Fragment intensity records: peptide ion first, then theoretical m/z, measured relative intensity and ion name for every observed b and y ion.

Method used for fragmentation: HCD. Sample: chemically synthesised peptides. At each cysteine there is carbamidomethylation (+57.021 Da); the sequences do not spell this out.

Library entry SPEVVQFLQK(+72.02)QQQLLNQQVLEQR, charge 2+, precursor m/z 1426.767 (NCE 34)
```
(175.12 94) y1+
(185.09 76) b2+
(314.13 100) b3+
(413.20 76) b4+
(432.22 63) y3+
(640.33 59) b6+
(1014.53 92) y8+
(1368.76 58) y11+
```

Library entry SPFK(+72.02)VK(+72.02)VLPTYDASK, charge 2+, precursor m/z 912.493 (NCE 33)
```
(147.11 24) y1+
(185.09 32) b2+
(234.14 9) y2+
(305.18 15) y3+
(332.16 17) b3+
(420.21 6) y4+
(532.28 55) b4+
(583.27 13) y5+
(631.34 17) b5+
(781.37 100) y7+
(831.46 14) b6+
(894.46 90) y8+
(930.53 14) b7+
(993.53 35) y9+
(1043.61 8) b8+
(1193.64 44) y10+
(1292.71 31) y11+
```

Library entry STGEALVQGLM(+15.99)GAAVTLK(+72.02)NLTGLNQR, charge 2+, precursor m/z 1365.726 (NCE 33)
```
(175.12 83) y1+
(303.18 46) y2+
(417.22 65) y3+
(587.33 76) y5+
(688.37 98) y6+
(801.46 54) y7+
(915.50 65) y8+
(1115.62 73) y9+
(1228.70 54) y10+
(1329.75 100) y11+
(1428.82 63) y12+
(1499.85 54) y13+
(1627.91 66) y15+
```

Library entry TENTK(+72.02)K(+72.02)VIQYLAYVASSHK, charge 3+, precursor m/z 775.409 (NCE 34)
```
(147.11 7) y1+
(231.10 34) b2+
(284.17 21) y2+
(345.14 5) b3+
(371.20 16) y3+
(396.21 3) y7++
(423.71 11) b6++
(446.19 9) b4+
(458.24 29) y4+
(473.25 11) b7++
(529.27 45) y5+
(529.79 8) b8++
(593.82 8) b9++
(628.34 41) y6+
(646.30 17) b5+
(675.35 10) b10++
(690.37 3) y12++
(791.40 69) y7+
(839.96 3) y14++
(846.42 25) b6+
(862.44 100) y8+
(940.02 3) y15++
(945.49 36) b7+
(975.53 44) y9+
(977.51 5) b16++
(1058.57 9) b8+
(1138.59 56) y10+
(1186.63 10) b9+
(1266.65 26) y11+
(1349.69 5) b10+
(1379.73 19) y12+
(1478.80 6) y13+
(1678.92 4) y14+
```

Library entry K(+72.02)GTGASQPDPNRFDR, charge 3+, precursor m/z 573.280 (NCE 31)
```
(175.12 41) y1+
(244.13 1) b5++
(258.14 29) b2+
(290.15 1) y2+
(354.18 1) y5++
(359.19 19) b3+
(402.71 100) y6++
(416.21 3) b4+
(437.21 2) y3+
(487.25 4) b5+
(508.75 8) y8++
(563.26 1) b11++
(572.78 8) y9++
(593.32 1) y4+
(616.29 22) y10++
(641.31 1) b12++
(651.81 7) y11++
(680.32 46) y12++
(702.34 2) b7+
(707.36 1) y5+
(714.85 1) b13++
(730.85 32) y13++
(759.36 59) y14++
(772.36 1) b14++
(804.41 12) y6+
(914.42 1) b9+
(1011.47 1) b10+
(1016.49 1) y8+
(1231.58 1) y10+
```